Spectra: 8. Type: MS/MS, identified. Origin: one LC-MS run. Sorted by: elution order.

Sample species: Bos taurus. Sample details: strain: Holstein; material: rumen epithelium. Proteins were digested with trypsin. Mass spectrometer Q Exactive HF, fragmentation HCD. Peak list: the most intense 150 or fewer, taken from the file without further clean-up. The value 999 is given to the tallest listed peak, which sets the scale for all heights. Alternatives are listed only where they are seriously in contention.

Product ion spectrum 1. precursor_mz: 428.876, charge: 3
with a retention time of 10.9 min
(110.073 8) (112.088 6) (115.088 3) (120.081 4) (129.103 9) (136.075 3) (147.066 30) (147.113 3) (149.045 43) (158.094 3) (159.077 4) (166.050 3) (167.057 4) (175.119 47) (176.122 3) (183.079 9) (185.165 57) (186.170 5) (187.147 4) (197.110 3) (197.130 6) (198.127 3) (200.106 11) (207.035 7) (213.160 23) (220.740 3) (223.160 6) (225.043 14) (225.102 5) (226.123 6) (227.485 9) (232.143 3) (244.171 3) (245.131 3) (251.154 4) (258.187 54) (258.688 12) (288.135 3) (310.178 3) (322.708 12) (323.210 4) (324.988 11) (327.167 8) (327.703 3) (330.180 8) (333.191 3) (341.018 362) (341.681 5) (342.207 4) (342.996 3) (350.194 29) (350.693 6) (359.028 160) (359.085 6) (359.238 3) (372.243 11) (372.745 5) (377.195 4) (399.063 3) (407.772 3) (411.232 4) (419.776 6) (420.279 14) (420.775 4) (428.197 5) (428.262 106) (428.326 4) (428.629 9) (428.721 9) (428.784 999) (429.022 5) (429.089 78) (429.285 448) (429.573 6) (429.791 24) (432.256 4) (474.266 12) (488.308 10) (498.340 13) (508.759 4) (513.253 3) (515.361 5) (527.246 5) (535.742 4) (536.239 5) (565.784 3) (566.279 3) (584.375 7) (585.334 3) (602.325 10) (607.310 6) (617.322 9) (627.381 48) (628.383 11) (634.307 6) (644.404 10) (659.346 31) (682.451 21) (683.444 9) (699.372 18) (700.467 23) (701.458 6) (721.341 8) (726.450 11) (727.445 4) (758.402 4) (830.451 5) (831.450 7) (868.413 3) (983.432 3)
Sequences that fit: {"ITSDFSSDKER": 0.90}
Peak assignments:
- y1, 175.119
- y6, 721.341
- y5, 634.307
- b2-H2O, 197.130
- imm R-NH3, 112.088
- y9²⁺+i, 536.239
- imm F, 120.081
- y3, 432.256
- y9²⁺, 535.742
- a2, 187.147
- y8, 983.432
- y1-NH3, 158.094
- y7, 868.413
- y1+i, 176.122

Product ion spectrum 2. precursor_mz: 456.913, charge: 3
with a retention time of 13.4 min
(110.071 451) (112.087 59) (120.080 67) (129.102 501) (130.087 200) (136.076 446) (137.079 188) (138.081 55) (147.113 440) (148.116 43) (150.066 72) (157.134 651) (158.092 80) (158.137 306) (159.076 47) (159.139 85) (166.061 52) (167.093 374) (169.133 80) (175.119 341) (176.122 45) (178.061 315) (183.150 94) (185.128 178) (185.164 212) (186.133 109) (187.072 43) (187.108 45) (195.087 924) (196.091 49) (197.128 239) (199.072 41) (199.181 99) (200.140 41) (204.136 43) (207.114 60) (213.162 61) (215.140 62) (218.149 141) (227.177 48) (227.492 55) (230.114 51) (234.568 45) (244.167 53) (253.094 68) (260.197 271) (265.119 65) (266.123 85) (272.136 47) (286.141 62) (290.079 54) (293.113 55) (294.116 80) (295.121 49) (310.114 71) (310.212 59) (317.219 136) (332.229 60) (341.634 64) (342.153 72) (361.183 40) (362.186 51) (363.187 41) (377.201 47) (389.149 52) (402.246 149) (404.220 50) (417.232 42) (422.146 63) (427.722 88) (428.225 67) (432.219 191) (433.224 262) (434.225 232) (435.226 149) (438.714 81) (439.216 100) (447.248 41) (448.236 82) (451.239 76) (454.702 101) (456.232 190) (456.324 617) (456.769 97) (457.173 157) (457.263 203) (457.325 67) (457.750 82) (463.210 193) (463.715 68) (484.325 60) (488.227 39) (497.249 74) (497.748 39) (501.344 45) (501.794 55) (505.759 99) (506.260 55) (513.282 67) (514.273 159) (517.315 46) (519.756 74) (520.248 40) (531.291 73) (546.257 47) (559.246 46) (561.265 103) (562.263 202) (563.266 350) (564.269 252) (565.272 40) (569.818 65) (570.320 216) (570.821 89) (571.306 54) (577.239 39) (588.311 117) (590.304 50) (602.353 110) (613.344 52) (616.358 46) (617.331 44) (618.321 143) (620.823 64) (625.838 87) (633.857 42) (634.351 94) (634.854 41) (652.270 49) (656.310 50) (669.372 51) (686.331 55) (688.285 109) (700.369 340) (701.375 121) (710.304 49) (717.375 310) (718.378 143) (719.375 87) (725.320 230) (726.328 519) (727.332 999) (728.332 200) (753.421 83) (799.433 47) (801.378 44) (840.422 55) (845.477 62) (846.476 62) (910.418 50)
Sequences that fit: {"KC[Carbamidomethyl]EVVHDGILAK": 0.90}
Peak assignments:
- y1-H2O, 129.102
- imm H, 110.071
- y1, 147.113
- y1-NH3, 130.087
- b8²⁺, 463.210
- y2, 218.149
- b8-NH3²⁺, 454.702
- y7, 753.421
- p-NH3³⁺, 451.239
- b9²⁺, 519.756
- b8²⁺+i, 463.715
- y11²⁺, 620.823
- y6, 616.358
- y5, 501.344
- y1+i, 148.116
- y2-H2O, 200.140

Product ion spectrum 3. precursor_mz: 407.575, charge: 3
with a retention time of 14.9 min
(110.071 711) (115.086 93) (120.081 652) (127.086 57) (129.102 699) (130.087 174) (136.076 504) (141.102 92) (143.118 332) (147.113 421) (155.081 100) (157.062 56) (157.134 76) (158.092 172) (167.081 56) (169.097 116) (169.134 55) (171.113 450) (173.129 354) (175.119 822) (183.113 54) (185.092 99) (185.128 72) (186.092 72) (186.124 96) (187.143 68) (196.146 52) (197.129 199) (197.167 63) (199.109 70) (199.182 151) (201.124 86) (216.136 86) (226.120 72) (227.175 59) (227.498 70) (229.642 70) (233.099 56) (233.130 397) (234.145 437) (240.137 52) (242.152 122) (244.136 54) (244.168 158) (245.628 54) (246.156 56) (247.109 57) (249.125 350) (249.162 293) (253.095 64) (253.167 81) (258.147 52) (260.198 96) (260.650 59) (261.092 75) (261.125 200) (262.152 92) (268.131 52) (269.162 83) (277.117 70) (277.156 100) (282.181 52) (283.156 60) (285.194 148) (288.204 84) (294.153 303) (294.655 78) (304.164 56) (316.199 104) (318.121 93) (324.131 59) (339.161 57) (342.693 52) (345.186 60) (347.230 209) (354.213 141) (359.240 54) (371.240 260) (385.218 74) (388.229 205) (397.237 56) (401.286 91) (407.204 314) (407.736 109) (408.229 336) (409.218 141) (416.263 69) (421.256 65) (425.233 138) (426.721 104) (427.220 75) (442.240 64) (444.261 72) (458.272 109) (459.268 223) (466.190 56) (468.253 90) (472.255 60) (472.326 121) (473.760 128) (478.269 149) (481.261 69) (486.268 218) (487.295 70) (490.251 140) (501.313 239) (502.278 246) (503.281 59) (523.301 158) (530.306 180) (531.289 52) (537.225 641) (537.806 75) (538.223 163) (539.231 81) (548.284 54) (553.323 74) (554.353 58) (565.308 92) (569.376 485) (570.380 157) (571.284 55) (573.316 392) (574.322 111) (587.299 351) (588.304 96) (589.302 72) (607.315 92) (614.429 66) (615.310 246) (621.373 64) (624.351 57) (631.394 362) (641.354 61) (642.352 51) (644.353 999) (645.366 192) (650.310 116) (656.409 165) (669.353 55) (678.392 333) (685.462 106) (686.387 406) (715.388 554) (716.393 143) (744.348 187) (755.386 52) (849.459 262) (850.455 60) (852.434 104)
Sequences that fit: {"KIADHSPALLR": 0.99}
Peak assignments:
- y1, 175.119
- imm H, 110.071
- y5, 569.376
- y7-H2O²⁺, 388.229
- y1-NH3, 158.092
- y6, 656.409
- y5+i, 570.380
- y5²⁺, 285.194
- y4, 472.326
- b5, 565.308
- y3, 401.286
- y2, 288.204
- y10-H2O²⁺, 537.806
- y9-H2O²⁺, 481.261
- b5²⁺, 283.156
- y7²⁺, 397.237
- b5-NH3, 548.284

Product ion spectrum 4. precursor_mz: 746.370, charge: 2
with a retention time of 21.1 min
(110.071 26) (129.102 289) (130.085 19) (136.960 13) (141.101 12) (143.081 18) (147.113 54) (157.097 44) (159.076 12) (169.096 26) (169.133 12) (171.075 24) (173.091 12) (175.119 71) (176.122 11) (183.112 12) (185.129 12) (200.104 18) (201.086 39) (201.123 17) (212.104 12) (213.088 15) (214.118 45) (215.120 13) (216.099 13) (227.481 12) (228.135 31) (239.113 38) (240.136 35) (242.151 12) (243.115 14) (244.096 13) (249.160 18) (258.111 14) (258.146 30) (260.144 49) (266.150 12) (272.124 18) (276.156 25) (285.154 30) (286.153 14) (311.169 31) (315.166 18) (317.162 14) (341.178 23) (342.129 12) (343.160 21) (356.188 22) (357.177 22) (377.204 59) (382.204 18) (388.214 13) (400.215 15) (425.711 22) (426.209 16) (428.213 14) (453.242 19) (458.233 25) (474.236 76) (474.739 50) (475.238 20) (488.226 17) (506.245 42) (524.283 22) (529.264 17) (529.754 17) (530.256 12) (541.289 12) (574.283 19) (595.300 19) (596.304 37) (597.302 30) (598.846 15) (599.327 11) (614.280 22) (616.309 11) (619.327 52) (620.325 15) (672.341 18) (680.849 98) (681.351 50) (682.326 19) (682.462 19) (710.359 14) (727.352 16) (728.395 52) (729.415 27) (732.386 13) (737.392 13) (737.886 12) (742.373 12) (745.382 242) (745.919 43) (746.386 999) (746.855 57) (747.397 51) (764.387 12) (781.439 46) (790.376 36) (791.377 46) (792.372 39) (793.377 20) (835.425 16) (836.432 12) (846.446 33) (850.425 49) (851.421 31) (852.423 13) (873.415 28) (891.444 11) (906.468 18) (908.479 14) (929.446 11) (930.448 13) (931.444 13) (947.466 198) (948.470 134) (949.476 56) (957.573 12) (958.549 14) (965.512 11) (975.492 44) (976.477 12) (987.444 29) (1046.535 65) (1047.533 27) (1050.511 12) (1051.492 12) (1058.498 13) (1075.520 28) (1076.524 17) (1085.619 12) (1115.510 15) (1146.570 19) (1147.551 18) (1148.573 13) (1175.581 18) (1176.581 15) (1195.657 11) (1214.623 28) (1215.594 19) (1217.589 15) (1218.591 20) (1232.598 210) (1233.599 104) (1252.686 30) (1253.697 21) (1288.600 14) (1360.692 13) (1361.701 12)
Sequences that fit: {"MKGEAENILETEK": 0.99}
Peak assignments:
- y1-H2O, 129.102
- y11, 1232.598
- y11+i, 1233.599
- y12²⁺, 680.849
- y9, 1046.535
- y3, 377.204
- y1, 147.113
- y5, 619.327
- y12²⁺+i, 681.351
- b2, 260.144
- y8, 975.492
- y4, 506.245
- y7, 846.446
- y2-H2O, 258.146
- b8, 873.415
- y9+i, 1047.533
- y2, 276.156
- internal ENI, 357.177
- y1-NH3, 130.085
- y11-NH3, 1215.594
- y10, 1175.581
- internal KGE, 315.166
- y12-NH3²⁺, 672.341
- y4-H2O, 488.226
- y10+i, 1176.581
- y5+i, 620.325
- b8-H2O²⁺, 428.213
- b3, 317.162
- b2-NH3, 243.115
- y12, 1360.692
- y12+i, 1361.701

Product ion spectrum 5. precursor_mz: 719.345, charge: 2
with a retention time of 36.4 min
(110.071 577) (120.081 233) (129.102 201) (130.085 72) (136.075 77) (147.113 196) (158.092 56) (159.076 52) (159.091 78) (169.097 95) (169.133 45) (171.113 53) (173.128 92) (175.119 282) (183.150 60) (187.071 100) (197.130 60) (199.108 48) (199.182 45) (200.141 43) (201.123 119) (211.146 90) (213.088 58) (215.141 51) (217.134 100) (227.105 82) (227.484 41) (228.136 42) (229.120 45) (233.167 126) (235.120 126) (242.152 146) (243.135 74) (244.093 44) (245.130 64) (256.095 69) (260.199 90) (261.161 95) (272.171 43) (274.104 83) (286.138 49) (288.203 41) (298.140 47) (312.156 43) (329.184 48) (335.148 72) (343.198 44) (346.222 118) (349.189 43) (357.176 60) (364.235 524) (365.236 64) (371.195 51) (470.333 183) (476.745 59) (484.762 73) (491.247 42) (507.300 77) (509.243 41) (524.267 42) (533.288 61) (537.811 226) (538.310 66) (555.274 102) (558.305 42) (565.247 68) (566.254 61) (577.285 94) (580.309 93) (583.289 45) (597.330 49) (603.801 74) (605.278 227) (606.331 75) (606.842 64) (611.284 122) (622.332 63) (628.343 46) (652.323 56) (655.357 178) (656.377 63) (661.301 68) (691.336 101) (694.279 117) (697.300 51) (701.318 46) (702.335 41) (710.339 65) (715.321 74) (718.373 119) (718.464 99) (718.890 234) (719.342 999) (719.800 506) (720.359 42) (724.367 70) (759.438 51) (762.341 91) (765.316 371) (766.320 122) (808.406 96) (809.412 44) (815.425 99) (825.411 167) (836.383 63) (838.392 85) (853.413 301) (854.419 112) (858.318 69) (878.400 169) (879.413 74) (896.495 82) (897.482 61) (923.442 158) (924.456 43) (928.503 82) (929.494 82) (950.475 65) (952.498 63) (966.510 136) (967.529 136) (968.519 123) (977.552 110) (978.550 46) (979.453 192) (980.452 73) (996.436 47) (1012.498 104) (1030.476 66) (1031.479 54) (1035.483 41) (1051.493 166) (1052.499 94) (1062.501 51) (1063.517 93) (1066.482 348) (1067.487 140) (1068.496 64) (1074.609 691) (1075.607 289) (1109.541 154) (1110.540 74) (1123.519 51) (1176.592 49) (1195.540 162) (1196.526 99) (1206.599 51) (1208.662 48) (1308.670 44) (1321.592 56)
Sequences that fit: {"DASLQDWDFGKR": 0.90, "AGLESTLAETEC[Carbamidomethyl]R isolated at M+1": 0.05}
Peak assignments (top candidate):
- p²⁺, 719.342
- y1, 175.119
- imm F, 120.081
- y8, 1051.493
- y7, 923.442
- b2, 187.071
- y6, 808.406
- y8+i, 1052.499
- b3, 274.104
- imm W, 159.091
- y4, 507.300
- b3-H2O, 256.095
- p-H2O²⁺, 710.339
- y5, 622.332
- y1-NH3, 158.092
- a2, 159.076
- y6+i, 809.412
Looks chimeric with: GGRPNEIEPPPPEMPPWQK/3 at m/z 719.36, with y1 147.113, y4 558.305, b6 611.284, y5 655.357, b7 724.367, b8 853.413, y8 1012.498, y9 1109.541, y10 1206.599

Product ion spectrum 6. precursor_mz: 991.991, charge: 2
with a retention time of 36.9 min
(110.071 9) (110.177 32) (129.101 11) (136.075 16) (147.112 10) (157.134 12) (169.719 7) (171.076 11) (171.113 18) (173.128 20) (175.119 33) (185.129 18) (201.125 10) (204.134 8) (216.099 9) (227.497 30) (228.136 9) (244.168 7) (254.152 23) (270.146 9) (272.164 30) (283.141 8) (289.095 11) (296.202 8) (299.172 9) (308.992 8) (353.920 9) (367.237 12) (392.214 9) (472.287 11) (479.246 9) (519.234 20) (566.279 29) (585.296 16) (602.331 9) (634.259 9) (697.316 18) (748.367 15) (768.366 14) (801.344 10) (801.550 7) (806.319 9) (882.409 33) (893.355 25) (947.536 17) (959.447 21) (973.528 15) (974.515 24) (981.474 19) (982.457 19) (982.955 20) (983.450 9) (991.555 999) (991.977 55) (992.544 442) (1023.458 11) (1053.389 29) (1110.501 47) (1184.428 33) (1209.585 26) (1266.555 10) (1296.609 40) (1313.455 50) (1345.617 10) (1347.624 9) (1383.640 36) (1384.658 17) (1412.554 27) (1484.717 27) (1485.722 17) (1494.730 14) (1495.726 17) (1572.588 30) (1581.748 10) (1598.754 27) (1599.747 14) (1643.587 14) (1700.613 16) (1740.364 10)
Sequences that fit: {"ALSINTSSVEVNAMSSSTGK": 0.99}
Peak assignments:
- y11, 1110.501
- y13, 1296.609
- y14, 1383.640
- y9, 882.409
- b3, 272.164
- y6, 566.279
- y15, 1484.717
- y16, 1598.754
- y12, 1209.585
- b3-H2O, 254.152
- y10, 981.474
- b2, 185.129
- y7, 697.316
- y15+i, 1485.722
- y8, 768.366
- y16+i, 1599.747
- a2, 157.134
- b4-H2O, 367.237
- y1-H2O, 129.101
- y1, 147.112
- y4, 392.214
- y5, 479.246
- y2, 204.134
- a3, 244.168

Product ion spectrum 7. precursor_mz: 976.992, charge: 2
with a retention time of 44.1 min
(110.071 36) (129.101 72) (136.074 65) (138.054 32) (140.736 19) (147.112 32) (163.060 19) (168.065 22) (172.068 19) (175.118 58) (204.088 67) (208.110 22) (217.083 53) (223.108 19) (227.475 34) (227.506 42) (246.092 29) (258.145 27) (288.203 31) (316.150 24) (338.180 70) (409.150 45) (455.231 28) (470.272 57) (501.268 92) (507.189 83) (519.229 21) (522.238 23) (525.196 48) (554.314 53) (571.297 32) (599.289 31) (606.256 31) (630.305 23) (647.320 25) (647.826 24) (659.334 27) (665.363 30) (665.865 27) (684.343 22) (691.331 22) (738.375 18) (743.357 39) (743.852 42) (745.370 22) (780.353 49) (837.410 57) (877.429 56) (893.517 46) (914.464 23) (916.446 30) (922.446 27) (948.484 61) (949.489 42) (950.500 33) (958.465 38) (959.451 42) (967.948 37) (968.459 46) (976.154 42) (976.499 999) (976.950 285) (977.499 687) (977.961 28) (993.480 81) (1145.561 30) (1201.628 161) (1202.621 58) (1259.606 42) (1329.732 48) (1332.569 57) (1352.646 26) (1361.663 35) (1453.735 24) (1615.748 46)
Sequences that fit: {"[Gln->pyro-Glu]-QYYSVKPLNFAGTPEQK": 0.90}
Peak assignments:
- y11, 1201.628
- y4, 501.268
- b4-H2O, 507.189
- y1-H2O, 129.101
- imm Y, 136.074
- y11+i, 1202.621
- y8, 877.429
- b4, 525.196
- y12, 1329.732
- y1, 147.112
- b5-H2O, 606.256
- y12²⁺, 665.363
- y6, 659.334
- y12²⁺+i, 665.865
- y2-NH3, 258.145

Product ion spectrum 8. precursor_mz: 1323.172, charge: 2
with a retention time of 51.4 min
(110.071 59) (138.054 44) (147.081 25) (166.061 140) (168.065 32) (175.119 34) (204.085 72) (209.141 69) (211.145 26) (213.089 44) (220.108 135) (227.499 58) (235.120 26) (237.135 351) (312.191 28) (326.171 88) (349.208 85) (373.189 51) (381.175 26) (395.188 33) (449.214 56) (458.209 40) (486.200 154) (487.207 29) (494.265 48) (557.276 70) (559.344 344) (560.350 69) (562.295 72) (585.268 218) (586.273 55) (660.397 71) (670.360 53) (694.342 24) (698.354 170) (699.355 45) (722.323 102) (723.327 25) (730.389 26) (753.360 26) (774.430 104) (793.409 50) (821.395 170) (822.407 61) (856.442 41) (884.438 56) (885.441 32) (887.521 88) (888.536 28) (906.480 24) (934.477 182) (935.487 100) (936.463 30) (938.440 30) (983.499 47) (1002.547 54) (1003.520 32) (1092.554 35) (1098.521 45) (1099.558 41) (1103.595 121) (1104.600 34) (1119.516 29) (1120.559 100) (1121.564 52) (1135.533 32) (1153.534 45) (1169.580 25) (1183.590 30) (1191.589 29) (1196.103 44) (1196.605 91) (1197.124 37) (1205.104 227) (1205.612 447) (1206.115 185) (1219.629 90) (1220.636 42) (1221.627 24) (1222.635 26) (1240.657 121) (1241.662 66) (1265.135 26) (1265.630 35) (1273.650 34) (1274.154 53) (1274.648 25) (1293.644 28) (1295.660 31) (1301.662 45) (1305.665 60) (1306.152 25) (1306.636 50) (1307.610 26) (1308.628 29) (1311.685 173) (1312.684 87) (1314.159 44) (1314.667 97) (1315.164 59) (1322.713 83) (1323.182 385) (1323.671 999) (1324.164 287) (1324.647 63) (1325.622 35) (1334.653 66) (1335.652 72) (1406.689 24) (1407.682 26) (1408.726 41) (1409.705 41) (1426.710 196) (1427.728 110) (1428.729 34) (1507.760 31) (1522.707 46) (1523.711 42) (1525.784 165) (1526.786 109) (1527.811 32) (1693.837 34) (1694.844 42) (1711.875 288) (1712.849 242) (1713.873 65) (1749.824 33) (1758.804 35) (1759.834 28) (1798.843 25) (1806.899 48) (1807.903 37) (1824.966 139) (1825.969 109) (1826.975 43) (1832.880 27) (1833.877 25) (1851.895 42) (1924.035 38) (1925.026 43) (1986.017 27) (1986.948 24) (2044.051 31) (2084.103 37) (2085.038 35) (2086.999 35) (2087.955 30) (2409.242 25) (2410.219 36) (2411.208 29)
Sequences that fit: {"VHPDLC[Carbamidomethyl]VIWVDAHTDINTPLTTK": 0.99}
Peak assignments:
- y21²⁺+i, 1205.612
- b2, 237.135
- y5, 559.344
- y15, 1711.875
- y21²⁺, 1205.104
- internal PDLC[Carbamidomethyl]V, 585.268
- y13, 1426.710
- y21²⁺+2i, 1206.115
- b8, 934.477
- y12, 1311.685
- internal PDLC[Carbamidomethyl]VI, 698.354
- b7, 821.395
- y14, 1525.784
- internal PDLC[Carbamidomethyl], 486.200
- y16, 1824.966
- y11, 1240.657
- y10, 1103.595
- y16+i, 1825.969
- y14+i, 1526.786
- y7, 774.430
- b6, 722.323
- b9, 1120.559
- b8+i, 935.487
- p-NH3²⁺, 1314.667
- y21-NH3²⁺, 1196.605
- b10, 1219.629
- y8, 887.521
- internal PDL, 326.171
- y12+i, 1312.684
- y3, 349.208
- b5, 562.295
- b11+i, 1335.652
- y6, 660.397
- a2, 209.141
- y5+i, 560.350
- y11+i, 1241.662
- b11, 1334.653
- p-NH3²⁺+i, 1315.164
- imm H, 110.071
- b4, 449.214
- internal PDLC[Carbamidomethyl]V+i, 586.273
- y9, 1002.547
- y22²⁺+i, 1274.154
- b9+i, 1121.564
- internal LC[Carbamidomethyl]V, 373.189
- internal PDLC[Carbamidomethyl]VI+i, 699.355
- y21-H2O²⁺, 1196.103
- p-H2O²⁺, 1314.159
- y16+2i, 1826.975
- y17+i, 1925.026
- y15-NH3, 1694.844
- b10+i, 1220.636
- y15²⁺, 856.442
- y13-H2O, 1408.726
- y13-NH3, 1409.705
- y17, 1924.035
- b18, 2086.999
- y22-NH3²⁺+i, 1265.630
- b15, 1758.804
- y10+i, 1104.600
- y22²⁺, 1273.650
- y15-H2O, 1693.837
- y14-H2O, 1507.760
- b16²⁺, 936.463
- internal PDLC[Carbamidomethyl]+i, 487.207
- internal TPL, 312.191
- y11-H2O, 1222.635
- internal PL, 211.145
- internal HP, 235.120
- y22-NH3²⁺, 1265.135
- y21, 2409.242
- y22²⁺+2i, 1274.648
- b6+i, 723.327
- b12-H2O²⁺, 694.342